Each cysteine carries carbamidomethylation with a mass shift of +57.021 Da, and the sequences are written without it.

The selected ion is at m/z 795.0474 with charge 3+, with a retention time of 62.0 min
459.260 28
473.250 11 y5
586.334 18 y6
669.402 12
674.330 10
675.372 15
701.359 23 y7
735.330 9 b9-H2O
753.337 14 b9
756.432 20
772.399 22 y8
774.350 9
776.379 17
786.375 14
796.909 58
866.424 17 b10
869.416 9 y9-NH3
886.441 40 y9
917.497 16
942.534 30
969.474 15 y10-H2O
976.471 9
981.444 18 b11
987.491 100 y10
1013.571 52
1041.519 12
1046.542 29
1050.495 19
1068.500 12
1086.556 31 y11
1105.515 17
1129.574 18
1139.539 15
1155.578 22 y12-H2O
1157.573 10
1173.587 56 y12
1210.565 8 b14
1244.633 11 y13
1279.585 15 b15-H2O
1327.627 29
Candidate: GGSGHQAGTLDSAASVTNADLSGPGR (prob. 90%)
Formula: C95H155N33O39 | Monoisotopic mass: 2382.1160 Da | Precursor mass error: +1.8 ppm | Cleavages seen: 12 of 25 | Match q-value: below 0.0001
Probable second peptide in the scan: SVSSNVASVSPIPAGSK/2 at m/z 793.93, with y5 459.26, y7 669.40, y8 756.43, y10 942.53, y11 1013.57

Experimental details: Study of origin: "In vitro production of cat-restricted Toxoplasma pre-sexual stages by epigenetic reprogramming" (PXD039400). Organisms in this study: Homo sapiens and Toxoplasma gondii RH. The proteins had been digested by trypsin. These spectra were measured on Q Exactive HF.